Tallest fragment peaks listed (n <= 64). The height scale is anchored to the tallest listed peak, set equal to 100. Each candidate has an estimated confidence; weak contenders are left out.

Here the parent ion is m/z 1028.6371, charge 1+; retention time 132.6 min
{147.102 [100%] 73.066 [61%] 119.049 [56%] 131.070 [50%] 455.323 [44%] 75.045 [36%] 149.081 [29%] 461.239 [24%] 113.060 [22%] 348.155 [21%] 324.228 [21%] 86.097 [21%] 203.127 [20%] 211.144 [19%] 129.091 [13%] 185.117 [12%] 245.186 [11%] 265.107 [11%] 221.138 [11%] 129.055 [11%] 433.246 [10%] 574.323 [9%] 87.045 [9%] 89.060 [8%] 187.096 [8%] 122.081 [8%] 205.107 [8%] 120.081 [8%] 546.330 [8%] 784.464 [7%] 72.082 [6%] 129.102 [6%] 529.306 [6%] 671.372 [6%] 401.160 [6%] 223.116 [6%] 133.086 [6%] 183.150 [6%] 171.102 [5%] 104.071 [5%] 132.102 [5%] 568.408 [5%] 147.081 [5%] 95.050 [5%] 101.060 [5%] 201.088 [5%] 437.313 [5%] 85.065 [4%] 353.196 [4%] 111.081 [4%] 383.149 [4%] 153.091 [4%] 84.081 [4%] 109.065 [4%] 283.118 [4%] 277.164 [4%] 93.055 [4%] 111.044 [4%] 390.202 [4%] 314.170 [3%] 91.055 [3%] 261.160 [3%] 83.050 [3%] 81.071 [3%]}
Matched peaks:
y1: 132.10
y2: 245.19
y4: 455.32
y5: 568.41
b2: 201.09
b3: 348.16
b4: 461.24
b5: 574.32
b6: 671.37
b7: 784.46
y4-H2O: 437.31
a4: 433.25
a5: 546.33
internal LLP: 324.23
internal EFL: 390.20
immonium L/I: 86.10
immonium F: 120.08
Matches: {"AEFLLPLLI": "very high"}
Calculated monoisotopic mass: 1027.6318 Da | Mass error: -1.9 ppm | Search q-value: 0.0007 | Protein: MMS19 nucleotide excision repair protein homolog (MMS19, Q96T76) | Organism: Homo sapiens

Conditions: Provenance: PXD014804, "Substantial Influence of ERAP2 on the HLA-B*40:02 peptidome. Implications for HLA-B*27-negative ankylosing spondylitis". Material from Homo sapiens was analysed. Conditions of this sample: strain: HMy2.C1R transfected with HLA-B*40:02; material: B lymphoblastoid cells; extract: HLA class I-bound peptides (W6/32 immunoaffinity, acid elution). The peptides under study were measured in the absence of a protease digestion step. Fragmentation: HCD; instrument: Q Exactive.